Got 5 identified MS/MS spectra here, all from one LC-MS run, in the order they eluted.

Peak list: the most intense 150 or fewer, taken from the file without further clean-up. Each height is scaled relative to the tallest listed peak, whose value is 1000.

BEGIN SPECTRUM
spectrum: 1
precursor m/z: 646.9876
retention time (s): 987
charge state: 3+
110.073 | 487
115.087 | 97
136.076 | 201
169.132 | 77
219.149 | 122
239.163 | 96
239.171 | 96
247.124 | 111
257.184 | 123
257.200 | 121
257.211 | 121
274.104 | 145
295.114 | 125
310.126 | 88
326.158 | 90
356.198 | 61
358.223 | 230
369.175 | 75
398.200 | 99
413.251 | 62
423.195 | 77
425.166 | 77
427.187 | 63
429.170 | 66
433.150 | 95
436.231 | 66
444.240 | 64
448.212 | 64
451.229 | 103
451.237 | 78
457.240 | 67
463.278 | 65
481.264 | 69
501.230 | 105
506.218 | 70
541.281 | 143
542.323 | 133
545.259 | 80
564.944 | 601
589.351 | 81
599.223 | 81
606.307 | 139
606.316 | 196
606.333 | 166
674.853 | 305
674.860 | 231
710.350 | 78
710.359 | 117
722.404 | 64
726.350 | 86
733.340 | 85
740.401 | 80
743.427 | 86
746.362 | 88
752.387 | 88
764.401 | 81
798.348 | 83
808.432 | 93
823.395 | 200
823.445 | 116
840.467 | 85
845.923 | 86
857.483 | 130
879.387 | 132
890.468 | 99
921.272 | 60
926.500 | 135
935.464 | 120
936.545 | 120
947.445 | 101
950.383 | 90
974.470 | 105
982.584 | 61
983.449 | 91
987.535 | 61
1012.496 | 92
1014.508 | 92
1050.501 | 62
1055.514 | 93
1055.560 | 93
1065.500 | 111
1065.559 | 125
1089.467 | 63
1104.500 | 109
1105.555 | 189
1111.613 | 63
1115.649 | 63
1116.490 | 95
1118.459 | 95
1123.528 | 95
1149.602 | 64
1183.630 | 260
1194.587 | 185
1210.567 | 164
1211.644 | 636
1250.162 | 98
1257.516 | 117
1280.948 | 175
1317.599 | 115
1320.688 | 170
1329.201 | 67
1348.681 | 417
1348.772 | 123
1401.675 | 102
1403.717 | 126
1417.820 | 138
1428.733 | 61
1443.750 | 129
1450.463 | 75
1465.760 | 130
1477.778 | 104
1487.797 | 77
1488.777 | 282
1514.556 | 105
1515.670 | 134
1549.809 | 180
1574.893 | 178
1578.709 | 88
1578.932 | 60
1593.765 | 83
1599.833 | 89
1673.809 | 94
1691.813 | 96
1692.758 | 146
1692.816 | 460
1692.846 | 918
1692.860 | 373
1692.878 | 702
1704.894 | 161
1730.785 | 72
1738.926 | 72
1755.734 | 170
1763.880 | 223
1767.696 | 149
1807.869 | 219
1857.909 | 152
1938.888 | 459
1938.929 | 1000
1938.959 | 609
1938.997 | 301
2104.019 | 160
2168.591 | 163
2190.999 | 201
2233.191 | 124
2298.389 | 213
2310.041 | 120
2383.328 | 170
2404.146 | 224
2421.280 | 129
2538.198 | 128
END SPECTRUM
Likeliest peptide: RNWIRNIEEHASADVE, probability 90%
Assignments: 1938.929 (precursor), 1211.644 (b9), 110.073 (imm H), 1692.816 (b14), 1348.681 (b10), 674.853 (b10++), 1488.777 (b12-H2O), 1183.630 (a9), 136.076 (b2++), 606.316 (b9++), 1194.587 (b9-NH3), 1320.688 (a10), 274.104 (int(SAD)), 1065.559 (b8-NH3), 936.545 (b7-NH3), 710.359 (b11++), 823.445 (b6-NH3), 247.124 (y2), 1401.675 (b11-H2O), 733.340 (y13-NH3++), 840.467 (b6), 457.240 (b3), 429.170 (y8++)

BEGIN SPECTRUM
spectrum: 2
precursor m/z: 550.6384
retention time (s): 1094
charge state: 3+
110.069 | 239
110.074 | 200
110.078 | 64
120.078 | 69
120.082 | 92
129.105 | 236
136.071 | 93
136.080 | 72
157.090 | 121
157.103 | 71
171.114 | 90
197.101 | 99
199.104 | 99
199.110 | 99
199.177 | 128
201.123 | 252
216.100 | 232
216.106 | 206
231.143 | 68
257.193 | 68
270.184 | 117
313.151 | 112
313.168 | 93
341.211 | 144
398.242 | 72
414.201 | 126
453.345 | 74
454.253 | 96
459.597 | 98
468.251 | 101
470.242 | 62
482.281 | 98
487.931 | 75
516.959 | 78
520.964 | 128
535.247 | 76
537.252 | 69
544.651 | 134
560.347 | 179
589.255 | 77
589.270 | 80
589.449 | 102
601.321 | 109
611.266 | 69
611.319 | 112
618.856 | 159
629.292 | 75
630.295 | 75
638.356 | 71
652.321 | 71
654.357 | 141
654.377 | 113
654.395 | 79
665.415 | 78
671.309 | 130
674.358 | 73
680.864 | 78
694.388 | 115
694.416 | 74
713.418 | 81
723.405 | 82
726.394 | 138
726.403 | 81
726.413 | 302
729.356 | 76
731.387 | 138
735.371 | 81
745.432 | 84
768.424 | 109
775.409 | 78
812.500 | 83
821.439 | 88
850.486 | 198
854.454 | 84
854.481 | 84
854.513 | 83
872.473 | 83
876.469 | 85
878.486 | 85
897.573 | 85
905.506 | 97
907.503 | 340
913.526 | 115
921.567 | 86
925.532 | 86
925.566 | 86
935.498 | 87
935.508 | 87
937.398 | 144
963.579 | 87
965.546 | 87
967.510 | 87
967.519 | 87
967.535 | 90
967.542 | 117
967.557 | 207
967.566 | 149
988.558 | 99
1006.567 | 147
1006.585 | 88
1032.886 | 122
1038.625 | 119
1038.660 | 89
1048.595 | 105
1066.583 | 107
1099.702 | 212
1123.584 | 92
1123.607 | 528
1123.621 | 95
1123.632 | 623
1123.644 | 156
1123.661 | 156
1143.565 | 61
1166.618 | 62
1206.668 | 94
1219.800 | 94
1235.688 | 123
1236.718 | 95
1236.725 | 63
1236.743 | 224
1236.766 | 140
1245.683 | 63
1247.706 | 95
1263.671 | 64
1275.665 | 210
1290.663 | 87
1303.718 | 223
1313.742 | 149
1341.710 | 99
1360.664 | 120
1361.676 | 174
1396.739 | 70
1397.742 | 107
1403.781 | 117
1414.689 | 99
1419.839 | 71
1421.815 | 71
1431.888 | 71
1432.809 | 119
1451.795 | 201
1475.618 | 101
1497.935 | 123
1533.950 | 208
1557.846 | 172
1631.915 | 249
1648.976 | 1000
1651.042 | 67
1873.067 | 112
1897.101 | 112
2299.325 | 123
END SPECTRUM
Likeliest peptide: TPSQIGVILRDSHGVA, probability 90%
Assignments: 110.069 (imm H), 1451.795 (y14), 618.856 (y12++), 731.387 (b14++), 726.394 (y14++), 544.651 (precursor-H2O+++), 414.201 (b4), 694.388 (b13-NH3++), 1066.583 (y10), 1048.595 (b10-NH3), 199.110 (b2), 1123.621 (y11), 1236.718 (y12), 171.114 (a2), 967.535 (y9), 854.454 (y8), 516.959 (y15+++), 674.358 (y13-NH3++), 470.242 (y5)

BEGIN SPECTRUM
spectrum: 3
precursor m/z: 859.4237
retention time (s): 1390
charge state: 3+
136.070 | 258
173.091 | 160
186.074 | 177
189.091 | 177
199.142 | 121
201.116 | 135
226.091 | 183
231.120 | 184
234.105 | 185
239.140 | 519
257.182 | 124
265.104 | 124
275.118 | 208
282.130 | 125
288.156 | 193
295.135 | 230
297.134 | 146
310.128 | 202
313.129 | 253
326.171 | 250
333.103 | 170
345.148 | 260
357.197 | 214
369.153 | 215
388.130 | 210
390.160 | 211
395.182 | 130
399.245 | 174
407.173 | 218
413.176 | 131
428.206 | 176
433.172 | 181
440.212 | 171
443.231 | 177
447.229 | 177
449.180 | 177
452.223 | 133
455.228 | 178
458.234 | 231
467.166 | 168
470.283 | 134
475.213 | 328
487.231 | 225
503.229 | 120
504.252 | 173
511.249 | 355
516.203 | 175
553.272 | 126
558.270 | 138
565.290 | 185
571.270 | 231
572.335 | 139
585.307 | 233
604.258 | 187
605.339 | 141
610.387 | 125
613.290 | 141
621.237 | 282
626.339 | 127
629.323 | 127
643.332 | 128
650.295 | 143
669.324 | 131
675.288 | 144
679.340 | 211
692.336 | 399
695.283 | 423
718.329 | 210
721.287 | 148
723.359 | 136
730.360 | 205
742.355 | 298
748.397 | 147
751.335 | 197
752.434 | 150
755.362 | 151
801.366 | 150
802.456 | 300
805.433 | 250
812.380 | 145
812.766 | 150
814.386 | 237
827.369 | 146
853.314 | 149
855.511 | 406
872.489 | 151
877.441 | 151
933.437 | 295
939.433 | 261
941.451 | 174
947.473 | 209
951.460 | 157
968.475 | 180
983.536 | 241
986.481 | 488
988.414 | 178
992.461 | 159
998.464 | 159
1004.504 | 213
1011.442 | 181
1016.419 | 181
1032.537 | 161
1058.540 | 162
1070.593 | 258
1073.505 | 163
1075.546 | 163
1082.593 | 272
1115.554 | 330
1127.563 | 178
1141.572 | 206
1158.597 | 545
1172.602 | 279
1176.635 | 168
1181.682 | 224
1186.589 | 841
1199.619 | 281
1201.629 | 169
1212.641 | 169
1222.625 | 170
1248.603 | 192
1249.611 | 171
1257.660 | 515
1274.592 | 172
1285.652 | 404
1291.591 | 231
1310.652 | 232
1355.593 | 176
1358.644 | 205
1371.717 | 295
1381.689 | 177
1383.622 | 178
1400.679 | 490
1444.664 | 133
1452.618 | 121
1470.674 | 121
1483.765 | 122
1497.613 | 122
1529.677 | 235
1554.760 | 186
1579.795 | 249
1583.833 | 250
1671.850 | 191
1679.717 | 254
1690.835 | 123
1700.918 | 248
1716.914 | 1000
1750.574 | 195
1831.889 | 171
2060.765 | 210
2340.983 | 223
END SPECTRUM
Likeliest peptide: LNEDLRSWTAVDTAAQISEQKSN, probability 99%
Assignments: 1186.589 (b10), 1158.597 (y11-H2O), 1257.660 (a11), 1400.679 (b12), 986.481 (b18++), 1285.652 (b11), 692.336 (y6), 1115.554 (b9), 742.355 (b13-H2O++), 933.437 (y8), 805.433 (y7), 585.307 (b5), 458.234 (y4-H2O), 1291.591 (y12), 1004.504 (y9), 1554.760 (b14-H2O), 1383.622 (b12-NH3), 1274.592 (y12-NH3), 1222.625 (b22++), 1176.635 (y11), 1075.546 (y10), 1058.540 (y10-NH3), 877.441 (b16-H2O++), 675.288 (y6-NH3), 558.270 (b9++), 723.359 (b6-H2O), 1444.664 (y14-NH3), 643.332 (b11++), 1483.765 (b13-H2O)

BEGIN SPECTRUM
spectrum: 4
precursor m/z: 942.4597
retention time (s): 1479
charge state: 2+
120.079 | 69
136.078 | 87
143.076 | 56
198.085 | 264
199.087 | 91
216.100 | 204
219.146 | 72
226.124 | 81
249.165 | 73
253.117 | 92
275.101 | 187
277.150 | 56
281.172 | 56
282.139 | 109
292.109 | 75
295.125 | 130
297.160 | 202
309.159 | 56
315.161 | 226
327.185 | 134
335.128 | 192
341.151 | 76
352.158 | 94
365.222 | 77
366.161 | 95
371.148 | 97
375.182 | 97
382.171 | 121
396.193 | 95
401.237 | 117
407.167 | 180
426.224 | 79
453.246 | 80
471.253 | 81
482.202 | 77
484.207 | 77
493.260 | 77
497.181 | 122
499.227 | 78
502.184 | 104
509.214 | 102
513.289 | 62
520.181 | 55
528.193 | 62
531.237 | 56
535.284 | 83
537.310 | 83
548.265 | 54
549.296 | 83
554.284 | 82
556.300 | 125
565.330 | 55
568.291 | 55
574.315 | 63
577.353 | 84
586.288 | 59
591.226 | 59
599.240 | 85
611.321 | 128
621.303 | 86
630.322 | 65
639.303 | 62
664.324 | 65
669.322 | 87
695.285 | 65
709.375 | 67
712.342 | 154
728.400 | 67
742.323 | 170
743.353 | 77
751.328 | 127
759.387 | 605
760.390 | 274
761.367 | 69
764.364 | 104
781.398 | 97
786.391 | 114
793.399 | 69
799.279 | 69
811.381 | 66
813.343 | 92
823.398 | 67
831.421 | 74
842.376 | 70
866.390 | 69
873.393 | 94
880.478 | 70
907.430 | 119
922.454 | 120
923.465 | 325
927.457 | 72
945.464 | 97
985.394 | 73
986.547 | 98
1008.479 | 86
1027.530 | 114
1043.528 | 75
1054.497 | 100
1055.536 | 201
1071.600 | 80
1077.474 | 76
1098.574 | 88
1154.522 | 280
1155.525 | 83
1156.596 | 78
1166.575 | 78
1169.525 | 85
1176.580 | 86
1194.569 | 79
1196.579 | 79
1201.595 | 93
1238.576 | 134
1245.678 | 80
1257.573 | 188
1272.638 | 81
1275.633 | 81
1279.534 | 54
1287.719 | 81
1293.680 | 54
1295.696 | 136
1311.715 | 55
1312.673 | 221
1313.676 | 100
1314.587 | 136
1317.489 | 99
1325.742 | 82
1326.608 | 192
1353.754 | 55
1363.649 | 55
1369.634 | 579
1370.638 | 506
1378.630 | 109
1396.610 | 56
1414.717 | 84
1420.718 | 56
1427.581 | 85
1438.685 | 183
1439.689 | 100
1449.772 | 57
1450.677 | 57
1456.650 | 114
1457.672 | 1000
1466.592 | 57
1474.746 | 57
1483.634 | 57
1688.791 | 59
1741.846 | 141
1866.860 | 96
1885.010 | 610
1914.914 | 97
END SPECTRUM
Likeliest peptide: NTVLSGGTTMYPGIADRM, probability 90%
Assignments: 759.387 (y7), 1369.634 (y13), 1370.638 (y13 isotope), 1154.522 (y10), 760.390 (y7 isotope), 198.085 (b2-H2O), 315.161 (b3), 216.100 (b2), 297.160 (b3-H2O), 1438.685 (y14-H2O), 712.342 (b8-H2O), 1238.576 (y11-NH3), 611.321 (b7-H2O), 922.454 (y8), 401.237 (int(TVLS)), 1456.650 (y14), 1439.689 (y14-H2O isotope), 945.464 (b10-NH3), 199.087 (b2-H2O isotope), 136.078 (imm Y), 1155.525 (y10 isotope), 554.284 (b6-H2O), 831.421 (b9)

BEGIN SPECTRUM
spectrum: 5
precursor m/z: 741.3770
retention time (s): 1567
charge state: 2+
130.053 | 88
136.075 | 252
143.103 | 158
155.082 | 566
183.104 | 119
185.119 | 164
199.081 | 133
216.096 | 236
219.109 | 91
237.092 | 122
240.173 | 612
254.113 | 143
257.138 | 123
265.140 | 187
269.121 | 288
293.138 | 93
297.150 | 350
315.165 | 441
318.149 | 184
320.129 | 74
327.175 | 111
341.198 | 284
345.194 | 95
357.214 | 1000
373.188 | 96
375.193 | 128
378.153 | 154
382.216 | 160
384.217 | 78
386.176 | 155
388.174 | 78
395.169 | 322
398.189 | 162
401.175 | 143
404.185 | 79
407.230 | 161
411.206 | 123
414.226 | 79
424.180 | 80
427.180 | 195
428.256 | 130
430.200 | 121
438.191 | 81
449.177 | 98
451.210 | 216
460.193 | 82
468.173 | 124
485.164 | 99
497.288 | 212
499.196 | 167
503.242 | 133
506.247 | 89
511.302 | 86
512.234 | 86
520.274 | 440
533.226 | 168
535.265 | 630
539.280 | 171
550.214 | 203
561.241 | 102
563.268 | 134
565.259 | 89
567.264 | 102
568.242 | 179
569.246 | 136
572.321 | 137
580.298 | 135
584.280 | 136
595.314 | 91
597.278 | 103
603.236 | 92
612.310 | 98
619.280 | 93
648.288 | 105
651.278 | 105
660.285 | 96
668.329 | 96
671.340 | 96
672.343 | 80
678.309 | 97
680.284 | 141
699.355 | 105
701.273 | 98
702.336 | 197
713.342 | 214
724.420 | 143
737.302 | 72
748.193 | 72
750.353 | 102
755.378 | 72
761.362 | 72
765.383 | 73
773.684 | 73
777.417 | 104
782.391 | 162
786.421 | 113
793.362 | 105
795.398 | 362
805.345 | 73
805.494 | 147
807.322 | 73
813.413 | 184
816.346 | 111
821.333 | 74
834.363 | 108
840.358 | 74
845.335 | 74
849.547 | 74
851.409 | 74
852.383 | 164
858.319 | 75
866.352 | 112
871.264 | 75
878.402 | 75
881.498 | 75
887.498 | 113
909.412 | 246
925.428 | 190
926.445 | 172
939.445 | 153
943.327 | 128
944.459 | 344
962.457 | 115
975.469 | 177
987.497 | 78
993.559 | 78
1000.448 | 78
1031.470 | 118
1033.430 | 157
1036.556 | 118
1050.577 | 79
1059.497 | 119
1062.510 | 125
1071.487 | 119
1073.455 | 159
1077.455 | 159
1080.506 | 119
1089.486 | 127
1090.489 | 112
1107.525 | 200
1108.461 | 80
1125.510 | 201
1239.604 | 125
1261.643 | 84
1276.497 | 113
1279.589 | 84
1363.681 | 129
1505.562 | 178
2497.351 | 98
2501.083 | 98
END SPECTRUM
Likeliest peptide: NTVLSGGTTMYPGIA, probability 90%
Assignments: 357.214 (y4), 315.165 (b3), 520.274 (y5), 297.150 (b3-H2O), 944.459 (b10-H2O), 136.075 (imm Y), 216.096 (b2), 713.342 (b8-NH3), 1125.510 (b11), 1107.525 (b11-H2O), 813.413 (b9-H2O), 318.149 (int(YPG)), 572.321 (b6), 428.256 (b4), 962.457 (b10), 449.177 (int(MYPG)), 612.310 (b7-NH3), 1279.589 (b13), 1108.461 (b11-NH3)

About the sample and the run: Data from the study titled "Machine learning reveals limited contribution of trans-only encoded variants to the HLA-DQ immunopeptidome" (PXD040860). The origin of the sample is Homo sapiens. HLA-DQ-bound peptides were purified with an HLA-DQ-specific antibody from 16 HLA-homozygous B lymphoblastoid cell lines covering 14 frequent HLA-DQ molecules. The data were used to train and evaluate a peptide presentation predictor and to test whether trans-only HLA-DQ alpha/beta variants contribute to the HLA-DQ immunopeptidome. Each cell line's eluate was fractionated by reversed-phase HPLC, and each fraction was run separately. Sample conditions: run type: fraction series; strain: IHW09013; material: HLA-homozygous B lymphoblastoid cells; medium: RPMI with 15% fetal bovine serum and sodium pyruvate; extract: HLA-DQ-bound peptides (SPVL3 antibody affinity eluate); fraction: RP-HPLC fraction 22. These are peptides measured without any protease digest. The spectra were recorded on TripleTOF 5600.